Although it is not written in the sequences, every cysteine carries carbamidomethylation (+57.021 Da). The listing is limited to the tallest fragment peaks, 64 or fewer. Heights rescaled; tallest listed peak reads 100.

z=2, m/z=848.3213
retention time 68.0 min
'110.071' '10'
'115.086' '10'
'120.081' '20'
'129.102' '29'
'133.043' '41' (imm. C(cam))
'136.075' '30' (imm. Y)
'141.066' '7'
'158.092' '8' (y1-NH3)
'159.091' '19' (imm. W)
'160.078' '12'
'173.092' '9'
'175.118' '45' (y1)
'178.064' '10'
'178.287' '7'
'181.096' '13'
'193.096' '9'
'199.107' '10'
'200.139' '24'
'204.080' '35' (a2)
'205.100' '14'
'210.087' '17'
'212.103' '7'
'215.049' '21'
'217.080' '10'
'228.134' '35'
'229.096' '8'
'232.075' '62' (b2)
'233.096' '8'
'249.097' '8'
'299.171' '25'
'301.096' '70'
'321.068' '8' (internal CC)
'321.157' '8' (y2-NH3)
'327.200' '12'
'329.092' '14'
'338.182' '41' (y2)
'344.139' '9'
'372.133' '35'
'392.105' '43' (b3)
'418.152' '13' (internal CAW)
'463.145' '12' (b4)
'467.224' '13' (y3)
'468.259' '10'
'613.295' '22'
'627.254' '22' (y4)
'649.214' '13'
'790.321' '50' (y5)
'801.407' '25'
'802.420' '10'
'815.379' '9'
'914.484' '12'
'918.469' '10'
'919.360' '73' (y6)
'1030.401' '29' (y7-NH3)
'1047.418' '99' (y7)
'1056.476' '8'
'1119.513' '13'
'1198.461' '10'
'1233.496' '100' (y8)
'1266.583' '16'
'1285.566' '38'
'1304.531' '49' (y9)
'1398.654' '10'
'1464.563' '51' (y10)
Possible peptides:
1. ACCAWQEYCEYR [almost certain]
Modifications: only the fixed ones; Precursor mass error: +0.3 ppm; Neutral mass: 1694.628 Da; Order taken from the database: A1-C2

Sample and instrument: Sample species: Arabidopsis thaliana. Recorded for this sample: genotype: PRR9:PRR9-GFP transgenic; material: seedlings; treatment: blue light 40 µmol m-2 s-1; time: 5 h blue light from ZT0 (ZT5); medium: MS medium with 3% sucrose; extract: GFP-Trap immunoprecipitation of PRR9-GFP, on-bead trypsin digest. Proteins were cut into peptides with trypsin. The measurements used Orbitrap Fusion Lumos as the mass spectrometer and HCD for fragmentation.